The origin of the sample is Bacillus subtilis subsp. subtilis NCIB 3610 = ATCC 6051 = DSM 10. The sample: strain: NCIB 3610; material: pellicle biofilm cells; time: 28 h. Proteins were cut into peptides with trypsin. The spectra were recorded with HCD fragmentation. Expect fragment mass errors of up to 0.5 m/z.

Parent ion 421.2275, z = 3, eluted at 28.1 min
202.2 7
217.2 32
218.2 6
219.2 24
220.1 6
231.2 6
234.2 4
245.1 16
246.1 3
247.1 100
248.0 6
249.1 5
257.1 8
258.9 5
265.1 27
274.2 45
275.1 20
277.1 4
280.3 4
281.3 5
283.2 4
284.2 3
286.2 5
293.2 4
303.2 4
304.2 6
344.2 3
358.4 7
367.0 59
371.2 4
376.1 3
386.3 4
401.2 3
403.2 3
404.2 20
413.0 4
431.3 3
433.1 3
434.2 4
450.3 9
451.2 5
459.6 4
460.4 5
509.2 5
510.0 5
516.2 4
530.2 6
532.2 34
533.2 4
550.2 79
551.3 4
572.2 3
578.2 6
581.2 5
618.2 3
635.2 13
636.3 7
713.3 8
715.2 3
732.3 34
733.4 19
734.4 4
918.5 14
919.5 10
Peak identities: 217.2 a2, 245.1 b2, 257.1 b5-H2O^2 or b5-NH3^2, 286.2 y2-NH3, 303.2 y2, 344.2 b3, 367.0 y6^2, 401.2 b4, 431.3 y7^2, 450.3 y3, 530.2 b5, 635.2 y5, 636.3 y5 iso1, 732.3 y6, 733.4 y6 iso1, 918.5 y8
Peptide: PFVGEPGQFKR [very strong, 99%]
PTMs: none; Calculated mass: 1260.6615 Da; Bonds covered: 7 of 10; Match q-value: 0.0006; Organism: Bacillus subtilis; Observed mass: 1260.661 Da; Order taken from the database: P1-F2, G7-Q8, K10-R11